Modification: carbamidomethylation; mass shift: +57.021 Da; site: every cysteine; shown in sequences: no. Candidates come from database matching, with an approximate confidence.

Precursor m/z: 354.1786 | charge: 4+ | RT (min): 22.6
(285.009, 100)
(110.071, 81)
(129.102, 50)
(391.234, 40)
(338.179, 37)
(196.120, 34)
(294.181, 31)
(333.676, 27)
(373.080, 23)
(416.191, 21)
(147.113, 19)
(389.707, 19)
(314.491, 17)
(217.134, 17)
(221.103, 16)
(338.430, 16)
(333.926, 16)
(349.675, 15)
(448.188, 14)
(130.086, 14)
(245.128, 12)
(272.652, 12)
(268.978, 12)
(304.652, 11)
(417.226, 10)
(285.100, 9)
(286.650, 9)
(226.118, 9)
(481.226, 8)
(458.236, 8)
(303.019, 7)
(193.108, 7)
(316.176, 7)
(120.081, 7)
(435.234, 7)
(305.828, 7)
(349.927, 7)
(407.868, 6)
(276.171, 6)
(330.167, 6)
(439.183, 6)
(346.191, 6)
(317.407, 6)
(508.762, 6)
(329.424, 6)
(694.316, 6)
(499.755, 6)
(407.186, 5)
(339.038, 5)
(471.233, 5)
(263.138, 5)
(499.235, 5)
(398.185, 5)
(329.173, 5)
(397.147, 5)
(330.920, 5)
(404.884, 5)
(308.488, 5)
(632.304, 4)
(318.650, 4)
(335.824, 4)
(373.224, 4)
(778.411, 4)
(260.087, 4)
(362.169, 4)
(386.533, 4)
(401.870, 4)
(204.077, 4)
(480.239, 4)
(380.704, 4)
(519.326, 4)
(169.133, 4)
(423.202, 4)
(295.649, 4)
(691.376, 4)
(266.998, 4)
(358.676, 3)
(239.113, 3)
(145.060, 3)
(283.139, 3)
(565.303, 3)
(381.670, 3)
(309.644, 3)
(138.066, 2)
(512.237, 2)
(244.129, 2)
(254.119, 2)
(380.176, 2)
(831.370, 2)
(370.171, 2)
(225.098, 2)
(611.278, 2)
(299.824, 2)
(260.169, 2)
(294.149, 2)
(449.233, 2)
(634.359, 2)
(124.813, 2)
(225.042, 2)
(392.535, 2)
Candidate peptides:
1. HM(ox)LTHSGDKPFK (99%)
Modified residues: oxidation on M2
Precursor error: -1.3 ppm
Protein's organism: Homo sapiens
Neutral mass: 1412.685 Da
Residues the ladder does not order: H1-M2
Assigned peaks:
- 147.113: y1+ +K
- 294.181: y2+ +F
- 391.234: y3+ +P
- 196.120: y3++
- 519.326: y4+ +K
- 260.169: y4++
- 634.359: y5+ +D
- 691.376: y6+ +G
- 346.191: y6++
- 778.411: y7+ +S
- 389.707: y7++
- 458.236: y8++ +H
- 305.828: y8+++
- 508.762: y9++ +T
- 565.303: y10++ +L
- 285.100: b2+ +HM(ox)
- 398.185: b3+ +L
- 499.235: b4+ +T
- 318.650: b5++ +H
- 362.169: b6++ +S
- 448.188: b8++ +GD
- 512.237: b9++ +K
- 423.202: b11+++ +PF
- 129.102: y1-H2O+
- 130.086: y1-NH3+
- 276.171: y2-H2O+
- 373.224: y3-H2O+
- 380.704: y7-H2O++
- 449.233: y8-H2O++
- 499.755: y9-H2O++
- 221.103: b2-CH4SO+
- 380.176: b3-H2O+
- 435.234: b4-CH4SO+
- 481.226: b4-H2O+
- 309.644: b5-H2O++
- 381.670: b7-H2O++
- 831.370: b8-CH4SO+
- 439.183: b8-H2O++
- 338.179: p-CH4SO++++
- 349.675: p-H2O++++
- 349.927: p-NH3++++
- 260.087: SGD internal
- 397.147: HSGD internal
- 110.071: imm. H
- 120.081: imm. F
- 338.430: p-CH4SO++++ iso1

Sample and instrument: Species sampled: Homo sapiens. Proteolysis was carried out with trypsin. Fragmentation mode: HCD.